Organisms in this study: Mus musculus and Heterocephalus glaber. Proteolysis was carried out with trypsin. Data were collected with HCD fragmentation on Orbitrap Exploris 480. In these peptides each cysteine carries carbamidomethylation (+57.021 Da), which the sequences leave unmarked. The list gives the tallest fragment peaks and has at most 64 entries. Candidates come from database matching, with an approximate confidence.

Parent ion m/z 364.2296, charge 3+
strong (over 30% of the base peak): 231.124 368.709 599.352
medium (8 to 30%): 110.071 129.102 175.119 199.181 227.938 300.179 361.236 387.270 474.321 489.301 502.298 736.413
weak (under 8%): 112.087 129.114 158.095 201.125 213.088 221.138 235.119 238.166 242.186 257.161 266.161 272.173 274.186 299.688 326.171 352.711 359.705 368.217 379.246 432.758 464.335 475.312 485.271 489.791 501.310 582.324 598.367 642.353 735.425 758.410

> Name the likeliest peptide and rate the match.
LLKHPN[Deamidated]IVR
How sure: secure
Close rivals: none in contention

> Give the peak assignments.
110.071,immonium H
112.087,immonium R-17
129.114,immonium R
158.095,y1-17
175.119,y1
199.181,a2
213.088,internal PN[Deamidated]
235.119,internal HP
238.166,internal KH-28
242.186,internal LK
257.161,y2-17
266.161,internal KH
274.186,y2
300.179,y5^2
326.171,internal PN[Deamidated]I
352.711,b6^2
368.709,y6^2
379.246,internal LKH
387.270,y3
432.758,y7^2
474.321,b4-18
485.271,y4-17
489.301,y8^2
502.298,y4
582.324,y5-17
599.352,y5
736.413,y6

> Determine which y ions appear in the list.
y1, y2, y3, y4, y5, y6, y7 and y8.

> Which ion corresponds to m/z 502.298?
m/z 502.298 is assigned as y4, that is, the last 4 residues (NIVR), charge 1+.

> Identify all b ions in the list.
b6.